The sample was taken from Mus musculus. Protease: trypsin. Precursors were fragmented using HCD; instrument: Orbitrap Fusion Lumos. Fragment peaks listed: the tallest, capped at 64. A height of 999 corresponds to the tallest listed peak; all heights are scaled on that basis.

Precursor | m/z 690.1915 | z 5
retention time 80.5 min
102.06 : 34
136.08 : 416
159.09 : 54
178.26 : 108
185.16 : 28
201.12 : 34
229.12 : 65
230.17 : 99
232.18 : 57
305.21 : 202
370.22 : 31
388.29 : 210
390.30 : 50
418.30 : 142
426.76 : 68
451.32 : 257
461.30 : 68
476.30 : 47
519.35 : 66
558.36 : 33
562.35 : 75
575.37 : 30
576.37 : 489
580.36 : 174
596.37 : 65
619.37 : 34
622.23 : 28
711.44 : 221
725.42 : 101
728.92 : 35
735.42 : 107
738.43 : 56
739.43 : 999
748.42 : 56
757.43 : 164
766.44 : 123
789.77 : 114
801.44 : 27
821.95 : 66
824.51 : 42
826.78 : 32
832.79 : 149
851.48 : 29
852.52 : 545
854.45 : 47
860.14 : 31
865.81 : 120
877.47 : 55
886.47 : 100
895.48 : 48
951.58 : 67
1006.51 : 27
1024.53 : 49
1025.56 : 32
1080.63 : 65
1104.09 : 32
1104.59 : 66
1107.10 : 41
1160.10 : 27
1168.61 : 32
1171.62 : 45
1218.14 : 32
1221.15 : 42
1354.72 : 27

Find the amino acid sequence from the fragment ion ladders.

The precursor at m/z 690.1915, charge 5+, has a neutral mass of 3445.921 Da.

From the C-terminus, the y series, with water plus one proton (19.018) as its origin:
y1 451.32: +432.30 = K(+304.21)
y2 580.36: +129.04 = E
y3 766.44: +186.08 = W
y4 895.48: +129.04 = E
y5 1024.53: +129.05 = E
Whole peptide (MH+) minus the last y ion: 2422.40 = a gap, left open

b ions read from the N-terminal end; the starting point is a proton (1.007):
b1 418.30: +417.29 = L/I with the terminal +304.21
b2 519.35: +101.05 = T
b3 576.37: +57.02 = G
b4 739.43: +163.06 = Y
b5 852.52: +113.09 = L/I
b6 951.58: +99.06 = V
b7 1080.63: +129.05 = E

Between the cleavages of b 1080.63 and y 1024.53, by the precursor mass: 1342.78 = a gap, left open

That gives [+304.2071]-LTGYLVE[1342.78]EEWEK[+304.2071]; these steps do not settle the rest. Leu and Ile weigh the same, so both are written L.

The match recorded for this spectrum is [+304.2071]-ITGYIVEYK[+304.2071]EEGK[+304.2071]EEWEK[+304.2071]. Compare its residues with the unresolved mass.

1342.78 = YK[+304.2071]EEGK[+304.2071] (calculated 1342.774)
Whole peptide: calculated 3445.913 Da, measured 3445.921.

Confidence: 0.99
Marked peaks:
451.32,y1
580.36,y2
766.44,y3
895.48,y4
1024.53,y5
728.92,y6(2+)
757.43,y7(2+)
821.95,y8(2+)
886.47,y9(2+)
735.42,y10(3+)
789.77,y11(3+)
832.79,y12(3+)
865.81,y13(3+)
418.30,b1
519.35,b2
576.37,b3
739.43,b4
852.52,b5
951.58,b6
1080.63,b7
851.48,b14(3+)
562.35,y2-H2O
877.47,y4-H2O
1006.51,y5-H2O
558.36,b3-H2O
390.30,a1
711.44,a4
201.12,VE-CO internal
229.12,VE internal
596.37,YK[+304.2071] internal
619.37,EGK[+304.2071] internal
725.42,EYK[+304.2071] internal
748.42,K[+304.2071]EEG internal
102.06,immonium E
136.08,immonium Y
159.09,immonium W
305.21,tag ion